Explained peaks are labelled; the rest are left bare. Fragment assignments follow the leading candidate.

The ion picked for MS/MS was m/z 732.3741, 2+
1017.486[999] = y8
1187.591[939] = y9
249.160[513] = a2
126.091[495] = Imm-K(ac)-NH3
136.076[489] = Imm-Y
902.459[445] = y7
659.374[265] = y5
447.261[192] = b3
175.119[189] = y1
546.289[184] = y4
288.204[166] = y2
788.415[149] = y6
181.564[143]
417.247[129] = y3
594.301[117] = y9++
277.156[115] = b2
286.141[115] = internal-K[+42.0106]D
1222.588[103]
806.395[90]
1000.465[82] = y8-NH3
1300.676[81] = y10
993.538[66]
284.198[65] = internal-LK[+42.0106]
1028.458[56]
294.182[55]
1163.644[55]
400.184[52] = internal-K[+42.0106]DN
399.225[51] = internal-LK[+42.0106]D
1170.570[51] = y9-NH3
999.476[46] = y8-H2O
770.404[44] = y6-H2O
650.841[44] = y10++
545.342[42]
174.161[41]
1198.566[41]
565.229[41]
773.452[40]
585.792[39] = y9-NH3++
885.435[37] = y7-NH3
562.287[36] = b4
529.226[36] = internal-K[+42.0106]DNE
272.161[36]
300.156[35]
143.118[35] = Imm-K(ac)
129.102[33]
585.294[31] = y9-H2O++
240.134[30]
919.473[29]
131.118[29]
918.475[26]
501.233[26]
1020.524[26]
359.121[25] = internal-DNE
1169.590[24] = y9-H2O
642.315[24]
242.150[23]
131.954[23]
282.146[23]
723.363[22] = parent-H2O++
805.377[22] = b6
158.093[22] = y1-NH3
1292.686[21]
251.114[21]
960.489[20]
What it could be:
- YLK[+42.0106]DNELEELR | 99%
Modified residues: acetylation on K3; Molecular formula: C64H102N16O23; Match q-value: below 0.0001; Protein match: Medium-chain fatty acid ethyl ester synthase/esterase 2 (EHT1, P38295); Measured neutral mass: 1462.734 Da

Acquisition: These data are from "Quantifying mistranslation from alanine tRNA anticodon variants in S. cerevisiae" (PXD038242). The biological source of the sample is Saccharomyces cerevisiae. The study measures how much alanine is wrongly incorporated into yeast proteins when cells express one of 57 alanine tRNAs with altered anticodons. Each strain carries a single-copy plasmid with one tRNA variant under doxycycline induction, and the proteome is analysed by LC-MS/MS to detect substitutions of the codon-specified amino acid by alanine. Sample details: material: cells; medium: medium lacking leucine and uracil. Proteins were subjected to digestion with trypsin. MS/MS on Orbitrap Eclipse, fragmentation by HCD.